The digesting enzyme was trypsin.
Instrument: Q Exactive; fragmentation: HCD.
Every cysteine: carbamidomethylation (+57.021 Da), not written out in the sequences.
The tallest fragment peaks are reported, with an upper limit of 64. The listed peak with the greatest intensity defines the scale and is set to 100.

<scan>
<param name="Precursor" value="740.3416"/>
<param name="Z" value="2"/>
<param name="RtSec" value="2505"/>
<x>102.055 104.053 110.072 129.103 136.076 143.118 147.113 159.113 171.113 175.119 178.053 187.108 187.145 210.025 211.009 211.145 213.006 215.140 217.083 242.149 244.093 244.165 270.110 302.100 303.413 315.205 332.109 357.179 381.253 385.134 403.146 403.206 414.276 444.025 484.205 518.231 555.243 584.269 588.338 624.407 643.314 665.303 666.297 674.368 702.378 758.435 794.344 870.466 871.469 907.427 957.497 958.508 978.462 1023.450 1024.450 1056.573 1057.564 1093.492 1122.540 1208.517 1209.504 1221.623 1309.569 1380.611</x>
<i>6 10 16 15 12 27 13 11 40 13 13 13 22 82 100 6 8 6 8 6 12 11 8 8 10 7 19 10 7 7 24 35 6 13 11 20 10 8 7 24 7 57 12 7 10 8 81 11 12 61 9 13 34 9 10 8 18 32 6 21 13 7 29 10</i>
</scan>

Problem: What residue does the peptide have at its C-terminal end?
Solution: Arginine, R.

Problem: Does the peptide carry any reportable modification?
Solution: No.

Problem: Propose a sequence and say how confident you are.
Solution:
- VATDDALEFDNNR [0.99]

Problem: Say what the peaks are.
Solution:
- y1, 175.119
- y3, 403.206
- y4, 518.231
- y5, 665.303
- y6, 794.344
- y7, 907.427
- y8, 978.462
- y9, 1093.492
- y10, 1208.517
- y11, 1309.569
- y12, 1380.611
- b2, 171.113
- b5-H2O, 484.205
- b6-H2O, 555.243
- a2, 143.118
- a3, 244.165
- int. TD, 217.083
- int. DDA, 302.100
- int. TDD, 332.109
- int. ATDD, 403.146
- E immonium, 102.055

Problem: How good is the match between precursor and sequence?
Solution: Against the calculated m/z of 740.3392, the error is +3.3 ppm.